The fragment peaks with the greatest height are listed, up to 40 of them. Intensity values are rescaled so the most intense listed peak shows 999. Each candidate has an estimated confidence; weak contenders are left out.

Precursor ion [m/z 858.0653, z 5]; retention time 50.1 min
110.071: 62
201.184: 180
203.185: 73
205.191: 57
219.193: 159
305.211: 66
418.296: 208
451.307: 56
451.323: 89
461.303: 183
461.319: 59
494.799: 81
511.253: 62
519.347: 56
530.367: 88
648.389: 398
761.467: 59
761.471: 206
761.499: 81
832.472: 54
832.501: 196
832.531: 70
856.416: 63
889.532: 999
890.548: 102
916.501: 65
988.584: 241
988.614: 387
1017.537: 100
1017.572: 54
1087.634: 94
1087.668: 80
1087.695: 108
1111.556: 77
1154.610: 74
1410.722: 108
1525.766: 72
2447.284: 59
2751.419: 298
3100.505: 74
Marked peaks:
- 451.323: y1 +K[iTRAQ8plex]
- 916.501: y5
- 1017.537: y6 +T
- 1154.610: y7 +H
- 1410.722: y11
- 1525.766: y12 +N[Deamidated]
- 856.416: y13^2 +W
- 1111.556: y18^2
- 2751.419: y20 +PK[iTRAQ8plex]
- 3100.505: y23 +SFD
- 418.296: b1 +[iTRAQ8plex]-I
- 519.347: b2 +T
- 648.389: b3 +E
- 761.471: b4 +I
- 832.501: b5 +A
- 889.532: b6 +G
- 988.584: b7 +V
- 1087.668: b8 +V
- 511.253: int(PIQGD)
- 110.071: H immonium
- 305.211: cleaved tag
Assignment: [iTRAQ8plex]-ITEIAGVVVSFDPK[iTRAQ8plex]PIQGDWN[Deamidated]GAGAHTNYSTK[iTRAQ8plex]
Probability correct: 0.98
Modified residues: an iTRAQ 8-plex tag on the N-terminus, an iTRAQ 8-plex tag on K14, deamidation on N21 and an iTRAQ 8-plex tag on K32
Theoretical neutral mass: 4285.2787 Da
Bonds covered: 18 of 31
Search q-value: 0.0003
Precursor neutral mass: 4285.290 Da
Residues the ladder does not order: S10-D12, P13-K14, P15-D19, G22-A25, N28-T31

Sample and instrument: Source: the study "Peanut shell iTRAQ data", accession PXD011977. Material from Arachis hypogaea was analysed. iTRAQ-labelled peptides pooled, fractionated by high-pH (pH 9.8) reversed-phase HPLC on a Prominence system, fractions analysed on a TripleTOF 5600. The sample: run type: fraction series; material: shell; extract: high-pH reversed-phase peptide fraction; itraq channels: mixed treatment conditions. Proteins were digested with trypsin. Instrument | TripleTOF 5600.